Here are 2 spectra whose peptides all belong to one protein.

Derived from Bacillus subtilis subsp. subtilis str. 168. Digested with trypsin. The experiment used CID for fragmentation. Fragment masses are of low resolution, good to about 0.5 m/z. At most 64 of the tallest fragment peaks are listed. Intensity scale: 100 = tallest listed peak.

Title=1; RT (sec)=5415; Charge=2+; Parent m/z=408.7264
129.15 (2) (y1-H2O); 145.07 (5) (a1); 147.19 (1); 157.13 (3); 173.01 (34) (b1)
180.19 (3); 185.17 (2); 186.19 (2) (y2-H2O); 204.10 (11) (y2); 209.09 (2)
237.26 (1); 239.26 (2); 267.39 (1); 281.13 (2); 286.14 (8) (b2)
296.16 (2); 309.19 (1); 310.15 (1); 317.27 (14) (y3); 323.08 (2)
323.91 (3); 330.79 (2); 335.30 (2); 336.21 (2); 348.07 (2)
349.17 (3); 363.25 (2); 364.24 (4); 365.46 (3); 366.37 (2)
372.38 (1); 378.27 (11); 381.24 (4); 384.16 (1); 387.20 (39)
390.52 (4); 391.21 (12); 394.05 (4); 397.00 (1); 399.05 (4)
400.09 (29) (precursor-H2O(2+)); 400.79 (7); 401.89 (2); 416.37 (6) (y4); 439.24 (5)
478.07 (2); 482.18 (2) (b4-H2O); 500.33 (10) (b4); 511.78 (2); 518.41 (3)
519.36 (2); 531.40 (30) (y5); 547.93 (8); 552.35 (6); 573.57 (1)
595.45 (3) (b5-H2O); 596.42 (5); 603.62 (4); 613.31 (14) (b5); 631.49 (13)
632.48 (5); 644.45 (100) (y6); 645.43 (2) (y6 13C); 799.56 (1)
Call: (+43.01)-ELDVLGK
Confidence in the match: probable

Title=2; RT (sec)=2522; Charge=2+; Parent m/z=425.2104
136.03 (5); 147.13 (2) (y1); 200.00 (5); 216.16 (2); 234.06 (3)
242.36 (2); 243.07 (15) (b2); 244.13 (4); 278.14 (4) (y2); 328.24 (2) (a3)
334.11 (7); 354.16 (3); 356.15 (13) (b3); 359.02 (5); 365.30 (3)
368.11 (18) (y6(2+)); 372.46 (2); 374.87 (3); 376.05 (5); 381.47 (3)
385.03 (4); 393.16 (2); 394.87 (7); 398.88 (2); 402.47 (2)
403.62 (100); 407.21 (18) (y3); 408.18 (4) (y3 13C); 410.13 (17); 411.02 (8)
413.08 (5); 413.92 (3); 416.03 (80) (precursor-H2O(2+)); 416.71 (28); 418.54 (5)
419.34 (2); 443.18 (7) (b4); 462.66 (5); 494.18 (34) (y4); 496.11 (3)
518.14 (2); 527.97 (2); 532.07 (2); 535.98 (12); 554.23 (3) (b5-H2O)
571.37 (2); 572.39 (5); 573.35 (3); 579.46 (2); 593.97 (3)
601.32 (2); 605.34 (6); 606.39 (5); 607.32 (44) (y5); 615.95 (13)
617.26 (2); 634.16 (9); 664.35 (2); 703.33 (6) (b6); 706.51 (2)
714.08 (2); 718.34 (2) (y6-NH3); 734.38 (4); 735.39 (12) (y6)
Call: (+43.01)-AQISEMK
Confidence in the match: probable

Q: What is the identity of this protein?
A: Phosphoglycerate kinase (pgk, P40924).

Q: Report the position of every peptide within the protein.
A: AQISEMK (101-107), ELDVLGK (174-180).

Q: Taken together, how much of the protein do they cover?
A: 14 of 394 residues covered (4%).